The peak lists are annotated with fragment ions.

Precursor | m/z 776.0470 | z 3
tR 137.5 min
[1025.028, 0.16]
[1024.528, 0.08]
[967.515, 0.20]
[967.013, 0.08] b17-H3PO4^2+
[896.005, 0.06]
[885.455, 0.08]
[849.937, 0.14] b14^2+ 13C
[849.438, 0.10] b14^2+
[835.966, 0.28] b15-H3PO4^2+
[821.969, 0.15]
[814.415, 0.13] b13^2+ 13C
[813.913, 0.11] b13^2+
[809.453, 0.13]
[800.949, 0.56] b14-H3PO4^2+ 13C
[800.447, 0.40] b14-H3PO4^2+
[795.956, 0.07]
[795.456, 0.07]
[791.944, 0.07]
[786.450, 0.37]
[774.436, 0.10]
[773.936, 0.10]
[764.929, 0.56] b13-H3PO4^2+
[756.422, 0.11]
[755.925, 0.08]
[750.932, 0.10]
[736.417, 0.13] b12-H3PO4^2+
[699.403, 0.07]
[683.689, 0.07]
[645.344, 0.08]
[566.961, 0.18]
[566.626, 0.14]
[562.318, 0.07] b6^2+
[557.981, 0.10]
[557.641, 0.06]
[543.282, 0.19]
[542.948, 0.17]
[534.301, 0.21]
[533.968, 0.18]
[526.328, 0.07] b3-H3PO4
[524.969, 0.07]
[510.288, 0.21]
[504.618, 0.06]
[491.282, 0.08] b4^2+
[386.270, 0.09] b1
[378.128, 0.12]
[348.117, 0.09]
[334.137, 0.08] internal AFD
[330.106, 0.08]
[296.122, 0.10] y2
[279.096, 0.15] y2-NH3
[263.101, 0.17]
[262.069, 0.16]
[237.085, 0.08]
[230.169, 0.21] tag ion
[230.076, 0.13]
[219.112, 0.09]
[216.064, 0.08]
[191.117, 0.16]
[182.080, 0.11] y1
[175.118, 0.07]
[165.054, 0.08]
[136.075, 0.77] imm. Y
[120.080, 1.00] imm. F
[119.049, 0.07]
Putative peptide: [+229.1629]-RAS[+79.9663]K[+229.1629]AAGGSSTGGAAFDNY (80%); [+229.1629]-RASK[+229.1629]AAGGSS[+79.9663]TGGAAFDNY (10%); [+229.1629]-RASK[+229.1629]AAGGSST[+79.9663]GGAAFDNY (5%); [+229.1629]-RASK[+229.1629]AAGGS[+79.9663]STGGAAFDNY (5%)
From protein: Phototropin (PHOT, Q8LPD9)

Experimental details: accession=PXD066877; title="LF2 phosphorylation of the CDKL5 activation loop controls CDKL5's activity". Sample origin: Chlamydomonas reinhardtii. Sample conditions: method: TMT 6-plex, Q Exactive Plus. Enzyme: trypsin. The peptide ions were fragmented by HCD.